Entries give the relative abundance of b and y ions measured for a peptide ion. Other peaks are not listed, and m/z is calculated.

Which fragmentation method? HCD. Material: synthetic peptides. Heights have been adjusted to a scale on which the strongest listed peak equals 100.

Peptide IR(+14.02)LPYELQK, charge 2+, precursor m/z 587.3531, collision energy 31
147.11/35% y(1)+|275.17/15% y(2)+|388.26/14% y(3)+|393.73/15% b(6)++|397.29/4% b(3)+|450.27/10% b(7)++|
517.30/3% y(4)+|657.41/14% b(5)+|777.41/7% y(6)+|786.45/100% b(6)+|890.50/7% y(7)+|899.53/68% b(7)+|
1027.59/48% b(8)+

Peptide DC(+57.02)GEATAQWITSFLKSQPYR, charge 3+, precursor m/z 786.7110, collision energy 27
175.12/3% y(1)+|276.06/50% b(2)+|333.09/13% b(3)+|389.71/1% y(6)++|435.24/6% y(3)+|462.13/15% b(4)+|
533.17/9% b(5)+|563.29/5% y(4)+|613.83/5% y(10)++|634.21/4% b(6)+|650.33/9% y(5)+|670.37/6% y(11)++|
763.41/18% y(12)++|778.42/7% y(6)+|827.44/14% y(13)++|833.31/2% b(8)+|862.96/36% y(14)++|891.50/4% y(7)+|
913.48/59% y(15)++|949.00/72% y(16)++|1013.52/19% y(17)++|1038.57/2% y(8)+|1042.03/100% y(18)++|1125.61/4% y(9)+|
1226.65/11% y(10)+|1339.74/4% y(11)+|1525.82/3% y(12)+

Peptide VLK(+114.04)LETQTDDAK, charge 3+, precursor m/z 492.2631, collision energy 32
147.11/25% y(1)+|213.16/33% b(2)+|218.15/74% y(2)+|228.15/2% b(3)++|275.13/3% y(5)++|333.18/28% y(3)+|
339.16/2% y(6)++|349.22/2% b(5)++|389.68/3% y(7)++|399.74/3% b(6)++|448.20/29% y(4)+|455.30/25% b(3)+|
549.25/100% y(5)+|631.81/31% y(10)++|677.31/24% y(6)+|688.36/8% y(11)++|697.42/11% b(5)+|778.36/44% y(7)+|
798.47/3% b(6)+|907.40/36% y(8)+|926.53/1% b(7)+|1020.48/29% y(9)+

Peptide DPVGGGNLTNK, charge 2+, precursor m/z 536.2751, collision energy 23
147.11/3% y(1)+|213.09/24% b(2)+|261.16/6% y(2)+|312.16/45% b(3)+|362.20/7% y(3)+|369.18/15% b(4)+|
426.20/4% b(5)+|430.24/18% y(9)++|475.29/2% y(4)+|478.76/22% y(10)++|483.22/2% b(6)+|589.33/2% y(5)+|
597.26/1% b(7)+|646.35/5% y(6)+|703.37/20% y(7)+|710.35/4% b(8)+|760.39/100% y(8)+|811.39/3% b(9)+|
859.46/16% y(9)+|925.44/1% b(10)+

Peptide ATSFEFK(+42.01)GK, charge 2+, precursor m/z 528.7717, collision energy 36
147.11/8% y(1)+|173.09/45% b(2)+|204.13/37% y(2)+|260.12/2% b(3)+|374.24/80% y(3)+|399.21/5% y(6)++|
521.31/100% y(4)+|650.35/94% y(5)+|797.42/53% y(6)+|884.45/69% y(7)+|985.50/4% y(8)+

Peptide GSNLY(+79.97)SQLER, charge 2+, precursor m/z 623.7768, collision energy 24
145.06/3% b(2)+|175.12/15% y(1)+|259.10/24% b(3)+|304.16/19% y(2)+|372.19/20% b(4)+|417.25/14% y(3)+|
494.73/16% y(7)++|545.30/9% y(4)+|551.75/36% y(8)++|595.27/6% y(9)++|632.34/59% y(5)+|702.25/1% b(6)+|
830.31/3% b(7)+|875.37/100% y(6)+|943.39/1% b(8)+|988.45/28% y(7)+|1072.43/3% b(9)+|1102.49/4% y(8)+

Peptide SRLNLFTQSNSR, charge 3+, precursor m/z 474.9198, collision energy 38
175.12/42% y(1)+|232.12/2% y(4)++|236.14/3% b(4)++|244.14/11% b(2)+|262.15/11% y(2)+|292.68/3% b(5)++|
357.22/7% b(3)+|376.19/15% y(3)+|416.74/8% b(7)++|463.23/80% y(4)+|471.27/100% b(4)+|584.35/90% b(5)+|
591.28/46% y(5)+|692.33/72% y(6)+|731.42/21% b(6)+|832.47/3% b(7)+|839.40/4% y(7)+|960.53/1% b(8)+

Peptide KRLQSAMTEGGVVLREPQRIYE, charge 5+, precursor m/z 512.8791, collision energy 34
148.06/14% y(1)+|311.12/3% y(2)+|342.71/4% b(6)++|368.19/1% b(10)+++|403.21/1% y(6)++|408.23/5% b(7)++|
434.91/2% y(10)+++|458.76/8% b(8)++|523.28/6% b(9)++|526.35/2% b(4)+|545.79/8% y(8)++|551.79/5% b(10)++|
580.31/17% y(4)+|602.33/52% y(9)++|629.83/3% b(12)++|651.86/100% y(10)++|684.42/3% b(6)+|701.40/10% y(11)++|
729.91/8% y(12)++|758.42/19% y(13)++|805.42/4% y(6)+|815.46/3% b(7)+|822.94/2% y(14)++

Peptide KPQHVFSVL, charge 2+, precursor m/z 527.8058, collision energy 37
132.10/32% y(1)+|226.15/9% b(2)+|231.17/20% y(2)+|246.14/12% b(4)++|295.67/21% b(5)++|318.20/1% y(3)+|
354.21/10% b(3)+|369.21/26% b(6)++|412.72/35% b(7)++|491.27/100% b(4)+|590.34/61% b(5)+|701.40/2% y(6)+|
737.41/18% b(6)+|824.44/43% b(7)+|923.51/7% b(8)+

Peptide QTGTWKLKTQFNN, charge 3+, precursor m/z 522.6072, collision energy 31
133.06/100% y(1)+|230.11/27% b(2)+|247.10/18% y(2)+|388.18/2% b(4)+|394.17/5% y(3)+|472.27/3% b(8)++|
496.78/3% y(8)++|522.23/16% y(4)+|522.80/4% b(9)++|586.82/3% b(10)++|589.82/2% y(9)++|640.34/1% y(10)++|
660.36/13% b(11)++|668.85/12% y(11)++|702.36/3% b(6)+|719.38/8% y(12)++|751.37/7% y(6)+|864.46/8% y(7)+|
992.55/2% y(8)+

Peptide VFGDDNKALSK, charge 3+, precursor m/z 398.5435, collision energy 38
147.11/75% y(1)+|234.14/100% y(2)+|247.14/6% b(2)+|347.23/31% y(3)+|418.27/53% y(4)+|445.73/8% y(8)++|
474.24/8% y(9)++|546.36/26% y(5)+|660.40/15% y(6)+|775.43/9% y(7)+|890.46/7% y(8)+|947.48/13% y(9)+

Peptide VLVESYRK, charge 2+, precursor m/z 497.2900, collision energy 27
147.11/2% y(1)+|213.16/68% b(2)+|303.21/1% y(2)+|312.23/8% b(3)+|341.68/2% y(5)++|391.21/55% y(6)++|
441.27/2% b(4)+|447.76/39% y(7)++|466.28/4% y(3)+|553.31/23% y(4)+|682.35/55% y(5)+|781.42/100% y(6)+|
847.47/2% b(7)+|894.50/10% y(7)+

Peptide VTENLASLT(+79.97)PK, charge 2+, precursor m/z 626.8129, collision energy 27
147.11/11% y(1)+|201.12/45% b(2)+|244.17/18% y(2)+|425.18/18% y(3)+|444.21/10% b(4)+|538.26/6% y(4)+|
557.29/11% b(5)+|577.28/13% y(10)++|625.30/39% y(5)+|696.33/100% y(6)+|809.42/30% y(7)+|923.46/52% y(8)+|
1052.50/53% y(9)+|1153.55/31% y(10)+

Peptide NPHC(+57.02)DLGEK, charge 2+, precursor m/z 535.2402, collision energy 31
147.11/10% y(1)+|212.10/2% b(2)+|276.16/2% y(2)+|333.18/5% y(3)+|349.16/2% b(3)+|429.69/100% y(7)++|
446.26/17% y(4)+|478.22/17% y(8)++|561.29/5% y(5)+|624.22/1% b(5)+|721.32/24% y(6)+|794.33/1% b(7)+|
858.38/13% y(7)+|923.37/1% b(8)+